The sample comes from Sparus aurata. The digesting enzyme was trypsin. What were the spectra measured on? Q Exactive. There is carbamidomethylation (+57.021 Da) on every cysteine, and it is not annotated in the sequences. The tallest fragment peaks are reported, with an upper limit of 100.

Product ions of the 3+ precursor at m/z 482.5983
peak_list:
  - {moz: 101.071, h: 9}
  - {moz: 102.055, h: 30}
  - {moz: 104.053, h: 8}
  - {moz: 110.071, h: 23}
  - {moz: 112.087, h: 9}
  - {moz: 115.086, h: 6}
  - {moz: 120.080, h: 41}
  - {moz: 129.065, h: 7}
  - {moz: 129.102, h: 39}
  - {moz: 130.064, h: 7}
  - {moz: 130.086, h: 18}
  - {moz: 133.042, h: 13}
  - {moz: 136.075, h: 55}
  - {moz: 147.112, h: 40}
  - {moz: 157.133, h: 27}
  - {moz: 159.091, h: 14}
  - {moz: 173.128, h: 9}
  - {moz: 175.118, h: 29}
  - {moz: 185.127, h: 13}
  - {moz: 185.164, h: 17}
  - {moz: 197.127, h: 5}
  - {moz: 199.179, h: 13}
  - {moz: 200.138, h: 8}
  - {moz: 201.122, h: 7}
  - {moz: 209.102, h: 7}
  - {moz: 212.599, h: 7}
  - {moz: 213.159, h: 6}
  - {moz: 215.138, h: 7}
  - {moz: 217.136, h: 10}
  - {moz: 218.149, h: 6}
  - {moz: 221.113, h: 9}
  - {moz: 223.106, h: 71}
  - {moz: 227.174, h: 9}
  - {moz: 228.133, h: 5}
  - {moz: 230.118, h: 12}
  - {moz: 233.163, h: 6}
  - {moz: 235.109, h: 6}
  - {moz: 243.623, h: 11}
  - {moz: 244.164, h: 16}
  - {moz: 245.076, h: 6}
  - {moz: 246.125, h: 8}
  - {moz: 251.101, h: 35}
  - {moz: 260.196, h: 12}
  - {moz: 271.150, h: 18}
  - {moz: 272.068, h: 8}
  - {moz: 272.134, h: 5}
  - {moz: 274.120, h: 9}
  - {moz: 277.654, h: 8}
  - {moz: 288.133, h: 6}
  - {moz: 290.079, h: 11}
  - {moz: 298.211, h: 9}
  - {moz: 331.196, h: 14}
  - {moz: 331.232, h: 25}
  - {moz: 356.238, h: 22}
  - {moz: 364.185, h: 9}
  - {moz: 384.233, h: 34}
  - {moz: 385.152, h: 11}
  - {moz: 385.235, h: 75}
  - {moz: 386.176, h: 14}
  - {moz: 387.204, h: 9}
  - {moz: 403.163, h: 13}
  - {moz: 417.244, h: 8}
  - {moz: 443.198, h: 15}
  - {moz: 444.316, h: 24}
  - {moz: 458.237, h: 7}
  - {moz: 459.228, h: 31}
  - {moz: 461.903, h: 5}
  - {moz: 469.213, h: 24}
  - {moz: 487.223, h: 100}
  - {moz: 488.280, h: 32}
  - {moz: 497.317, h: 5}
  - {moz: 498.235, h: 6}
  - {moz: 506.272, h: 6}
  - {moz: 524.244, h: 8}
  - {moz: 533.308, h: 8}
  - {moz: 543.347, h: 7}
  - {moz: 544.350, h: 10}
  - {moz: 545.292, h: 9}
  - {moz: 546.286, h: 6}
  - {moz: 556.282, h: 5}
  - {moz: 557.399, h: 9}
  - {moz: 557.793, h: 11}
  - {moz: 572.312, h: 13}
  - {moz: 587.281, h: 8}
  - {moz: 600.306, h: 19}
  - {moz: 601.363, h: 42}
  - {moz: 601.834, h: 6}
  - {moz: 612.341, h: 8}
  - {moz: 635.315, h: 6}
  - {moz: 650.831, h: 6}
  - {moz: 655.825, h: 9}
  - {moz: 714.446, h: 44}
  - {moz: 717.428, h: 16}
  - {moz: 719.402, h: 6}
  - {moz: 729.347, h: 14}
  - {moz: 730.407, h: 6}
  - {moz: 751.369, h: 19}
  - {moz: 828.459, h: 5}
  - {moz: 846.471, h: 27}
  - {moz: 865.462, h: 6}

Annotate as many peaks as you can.
mz,ion
102.055,imm(E)
112.087,imm(R-NH3)
129.102,y1-H2O
130.086,y1-NH3
133.042,imm(C(cam))
147.112,y1
235.109,b4-H2O²⁺
260.196,y2
272.134,b2
298.211,internal-IIA
331.232,y3
385.152,internal-IEC-H2O
386.176,b3
387.204,internal-CII
403.163,internal-IEC
444.316,y4
458.237,internal-CIIA
459.228,a4
469.213,b4-H2O
487.223,b4
557.399,y5
572.312,a5
600.306,b5
717.428,y6
729.347,b6
828.459,y7-H2O
846.471,y7

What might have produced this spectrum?
- RDNTIECIIAIK (almost certain)
Likely also present: RNLLDENLSHALSQSPK [z=4] - y2 244.164, b2 271.150, y3 331.196, b3 384.233, b4 497.317, y5 546.286, b5 612.341, y7 730.407